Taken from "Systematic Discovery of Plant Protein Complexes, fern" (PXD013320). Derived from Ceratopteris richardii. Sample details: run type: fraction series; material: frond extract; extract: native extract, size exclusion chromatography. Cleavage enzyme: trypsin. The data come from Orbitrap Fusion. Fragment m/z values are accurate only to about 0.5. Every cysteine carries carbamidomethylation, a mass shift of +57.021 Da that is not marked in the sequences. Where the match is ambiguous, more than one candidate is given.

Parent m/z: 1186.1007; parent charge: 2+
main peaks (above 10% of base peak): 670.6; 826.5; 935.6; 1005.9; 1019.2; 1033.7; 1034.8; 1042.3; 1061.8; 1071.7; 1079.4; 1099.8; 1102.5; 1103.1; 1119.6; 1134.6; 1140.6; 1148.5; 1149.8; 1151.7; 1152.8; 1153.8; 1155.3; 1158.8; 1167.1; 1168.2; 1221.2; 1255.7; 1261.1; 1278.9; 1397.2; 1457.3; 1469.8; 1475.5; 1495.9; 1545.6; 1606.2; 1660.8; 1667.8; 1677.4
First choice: LNFDVDVVDVDWGAGVDPAVLR, 0.90
PTMs: none
Chemical formula: C107H163N27O34
Precursor error: +0.5 ppm
Matched intensity: 15%
Cleavages seen: 5 of 21
Protein match: alanine--glyoxylate transaminase (KP509_12G065300, A0A8T2TPJ6)
Position in protein: 106-127
Order not shown by the fragments: L1-D6, D9-V10, W12-A14, G15-R22
Assigned peaks: {"826.5": "y8", "1140.6": "y11", "1255.7": "y12", "1469.8": "y14", "1667.8": "y16"}